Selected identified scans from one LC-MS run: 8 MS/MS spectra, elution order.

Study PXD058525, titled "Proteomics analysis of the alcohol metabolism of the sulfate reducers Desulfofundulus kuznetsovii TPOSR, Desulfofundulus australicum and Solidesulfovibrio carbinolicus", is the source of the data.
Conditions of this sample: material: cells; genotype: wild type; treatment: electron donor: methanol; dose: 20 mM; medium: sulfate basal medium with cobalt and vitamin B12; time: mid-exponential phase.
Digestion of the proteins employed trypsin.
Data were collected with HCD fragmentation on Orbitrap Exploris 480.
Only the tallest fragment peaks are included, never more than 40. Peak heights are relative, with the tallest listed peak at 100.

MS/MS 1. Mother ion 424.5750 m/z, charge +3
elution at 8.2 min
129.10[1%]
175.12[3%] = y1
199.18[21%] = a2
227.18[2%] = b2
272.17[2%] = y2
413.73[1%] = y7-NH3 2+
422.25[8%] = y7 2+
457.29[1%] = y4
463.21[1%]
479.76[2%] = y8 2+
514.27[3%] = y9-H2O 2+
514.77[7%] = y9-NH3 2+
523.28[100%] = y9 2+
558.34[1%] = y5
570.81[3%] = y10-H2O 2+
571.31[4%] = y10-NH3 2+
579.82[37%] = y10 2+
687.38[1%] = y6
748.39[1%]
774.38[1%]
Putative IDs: {"LISDRETGKPR": "firm"}
Modified residues: none; Source protein: RNA-binding protein (C3Y92_04425, A0A4P6HHP0); Residues: 34-44

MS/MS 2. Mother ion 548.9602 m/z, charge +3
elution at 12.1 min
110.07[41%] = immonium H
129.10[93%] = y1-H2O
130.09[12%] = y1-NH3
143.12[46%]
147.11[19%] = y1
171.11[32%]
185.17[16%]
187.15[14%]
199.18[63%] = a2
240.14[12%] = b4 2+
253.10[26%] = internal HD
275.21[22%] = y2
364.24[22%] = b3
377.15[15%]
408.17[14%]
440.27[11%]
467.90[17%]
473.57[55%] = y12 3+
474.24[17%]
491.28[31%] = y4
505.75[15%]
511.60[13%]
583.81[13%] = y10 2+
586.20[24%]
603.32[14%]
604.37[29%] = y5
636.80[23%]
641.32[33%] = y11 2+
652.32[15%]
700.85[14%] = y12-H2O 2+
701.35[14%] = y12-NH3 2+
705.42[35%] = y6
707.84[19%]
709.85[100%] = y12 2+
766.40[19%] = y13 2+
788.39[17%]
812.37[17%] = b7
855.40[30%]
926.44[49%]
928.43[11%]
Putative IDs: {"LIHDSMDKTISEKK": "firm"}
Modified residues: none; Source protein: isocitrate dehydrogenase (NADP(+)) (C3Y92_12950, A0A4P6HM41); Residues: 342-355

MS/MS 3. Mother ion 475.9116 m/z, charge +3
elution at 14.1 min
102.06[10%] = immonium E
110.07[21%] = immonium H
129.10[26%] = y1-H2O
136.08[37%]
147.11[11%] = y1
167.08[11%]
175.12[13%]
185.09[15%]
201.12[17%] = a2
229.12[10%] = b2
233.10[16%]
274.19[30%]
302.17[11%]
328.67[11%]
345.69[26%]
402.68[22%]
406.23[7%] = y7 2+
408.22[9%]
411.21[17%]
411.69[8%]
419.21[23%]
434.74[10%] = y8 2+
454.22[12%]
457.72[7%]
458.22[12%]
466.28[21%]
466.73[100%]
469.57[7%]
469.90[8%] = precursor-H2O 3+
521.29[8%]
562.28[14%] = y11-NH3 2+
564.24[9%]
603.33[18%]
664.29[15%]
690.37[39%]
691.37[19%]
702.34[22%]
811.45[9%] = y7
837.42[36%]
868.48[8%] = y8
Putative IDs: {"VEGNASGPIM[Oxidation]LHGK": "good"}
Modified residues: oxidation on M10; Source protein: Homoserine dehydrogenase (C3Y92_13275, A0A4P6HM87); Residues: 292-305

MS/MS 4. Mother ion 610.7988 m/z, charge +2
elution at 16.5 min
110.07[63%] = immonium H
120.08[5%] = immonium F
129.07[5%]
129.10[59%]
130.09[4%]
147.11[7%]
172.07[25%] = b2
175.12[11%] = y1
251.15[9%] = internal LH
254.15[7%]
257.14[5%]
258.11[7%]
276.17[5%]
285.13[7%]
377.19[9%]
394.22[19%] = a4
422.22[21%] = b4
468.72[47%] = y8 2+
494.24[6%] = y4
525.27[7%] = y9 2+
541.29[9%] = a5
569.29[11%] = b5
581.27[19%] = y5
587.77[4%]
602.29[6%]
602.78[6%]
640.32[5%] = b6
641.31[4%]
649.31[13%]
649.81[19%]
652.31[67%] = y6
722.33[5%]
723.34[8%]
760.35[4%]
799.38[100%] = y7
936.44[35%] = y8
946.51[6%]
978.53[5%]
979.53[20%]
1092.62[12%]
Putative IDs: {"GNLHFASSTMR": "firm"}
Modified residues: none; Source protein: GTPase Obg (obg, A0A4P6HJ29); Residues: 172-182

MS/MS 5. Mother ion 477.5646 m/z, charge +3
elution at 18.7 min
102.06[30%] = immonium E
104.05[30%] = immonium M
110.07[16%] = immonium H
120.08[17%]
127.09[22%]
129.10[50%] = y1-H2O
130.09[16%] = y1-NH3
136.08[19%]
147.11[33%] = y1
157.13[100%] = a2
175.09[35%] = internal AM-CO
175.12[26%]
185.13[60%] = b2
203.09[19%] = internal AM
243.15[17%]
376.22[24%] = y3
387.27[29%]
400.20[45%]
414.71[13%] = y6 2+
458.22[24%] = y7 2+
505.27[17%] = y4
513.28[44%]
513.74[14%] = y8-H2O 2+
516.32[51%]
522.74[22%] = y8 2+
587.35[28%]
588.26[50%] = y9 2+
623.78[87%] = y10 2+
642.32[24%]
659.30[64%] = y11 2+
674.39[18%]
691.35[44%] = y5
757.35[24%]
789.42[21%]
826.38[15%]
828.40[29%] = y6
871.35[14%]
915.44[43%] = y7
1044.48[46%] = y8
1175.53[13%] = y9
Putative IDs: {"LAAMESHWETQK": "firm"}
Modified residues: none; Source protein: Cytochrome ubiquinol oxidase subunit I (C3Y92_12990, A0A4P6HLR3); Residues: 250-261
Likely co-fragmented peptide: RQDIEDSAELVR (3+, m/z 477.58): 175.12 y1 | 387.27 y3 | 400.20 b3 | 513.28 b4 | 516.32 y4 | 587.35 y5 | 642.32 b5 | 674.39 y6 | 757.35 b6 | 789.42 y7

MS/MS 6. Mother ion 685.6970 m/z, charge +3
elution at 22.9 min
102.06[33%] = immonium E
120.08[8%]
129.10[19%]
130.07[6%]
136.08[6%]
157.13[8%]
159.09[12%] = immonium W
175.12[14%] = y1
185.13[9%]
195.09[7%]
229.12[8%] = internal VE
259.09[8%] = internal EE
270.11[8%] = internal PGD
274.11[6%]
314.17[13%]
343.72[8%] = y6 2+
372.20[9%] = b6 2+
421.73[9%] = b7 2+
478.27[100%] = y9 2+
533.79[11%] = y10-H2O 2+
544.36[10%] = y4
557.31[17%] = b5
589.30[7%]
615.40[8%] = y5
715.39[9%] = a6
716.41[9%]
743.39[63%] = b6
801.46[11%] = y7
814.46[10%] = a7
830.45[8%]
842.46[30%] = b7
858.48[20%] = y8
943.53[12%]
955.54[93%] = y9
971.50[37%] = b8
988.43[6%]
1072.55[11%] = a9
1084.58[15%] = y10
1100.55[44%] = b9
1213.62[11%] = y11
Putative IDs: {"RLEGTWVEEPGDAALQKR": "firm"}
Modified residues: none; Source protein: TIGR04372 family glycosyltransferase (C3Y92_20440, A0A4P6HQP8); Residues: 468-485
Likely co-fragmented peptide: ALEILNKNDAIR (2+, m/z 685.40): 185.13 b2 | 314.17 b3 | 716.41 y6 | 830.45 y7 | 943.53 y8

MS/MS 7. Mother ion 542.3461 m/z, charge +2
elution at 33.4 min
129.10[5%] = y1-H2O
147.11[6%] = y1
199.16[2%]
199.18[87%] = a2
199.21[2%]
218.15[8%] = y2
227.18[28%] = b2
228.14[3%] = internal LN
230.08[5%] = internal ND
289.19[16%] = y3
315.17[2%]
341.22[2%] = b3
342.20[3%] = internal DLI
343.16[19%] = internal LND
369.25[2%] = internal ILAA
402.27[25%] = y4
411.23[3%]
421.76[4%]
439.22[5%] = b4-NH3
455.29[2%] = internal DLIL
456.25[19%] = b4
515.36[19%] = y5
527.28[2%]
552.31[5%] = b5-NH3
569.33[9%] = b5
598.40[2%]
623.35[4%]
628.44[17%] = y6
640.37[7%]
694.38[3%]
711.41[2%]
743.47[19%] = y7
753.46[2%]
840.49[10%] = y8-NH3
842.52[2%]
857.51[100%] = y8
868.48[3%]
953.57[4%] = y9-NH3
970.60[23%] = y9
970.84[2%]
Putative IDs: {"LLNDLILAAK": "firm"}
Modified residues: none; Source protein: Fructose-1,6-bisphosphatase class 1 (fbp, A0A4P6HQT0); Residues: 27-36

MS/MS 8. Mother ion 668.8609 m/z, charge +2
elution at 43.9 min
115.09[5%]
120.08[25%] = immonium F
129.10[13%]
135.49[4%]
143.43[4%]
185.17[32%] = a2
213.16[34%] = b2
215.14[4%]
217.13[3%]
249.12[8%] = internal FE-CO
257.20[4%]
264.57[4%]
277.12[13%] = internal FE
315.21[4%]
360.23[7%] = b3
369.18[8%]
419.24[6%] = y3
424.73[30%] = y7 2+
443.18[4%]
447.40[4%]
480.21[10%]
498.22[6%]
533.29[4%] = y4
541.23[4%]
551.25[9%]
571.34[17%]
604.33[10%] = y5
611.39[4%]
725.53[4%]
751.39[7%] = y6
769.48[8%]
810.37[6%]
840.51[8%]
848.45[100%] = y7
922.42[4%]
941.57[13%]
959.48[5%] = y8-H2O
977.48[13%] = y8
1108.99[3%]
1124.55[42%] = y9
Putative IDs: {"LVFEPFANPFR": "firm"}
Modified residues: none; Source protein: phosphoenolpyruvate carboxykinase (ATP) (C3Y92_12355, A0A4P6HLF3); Residues: 431-441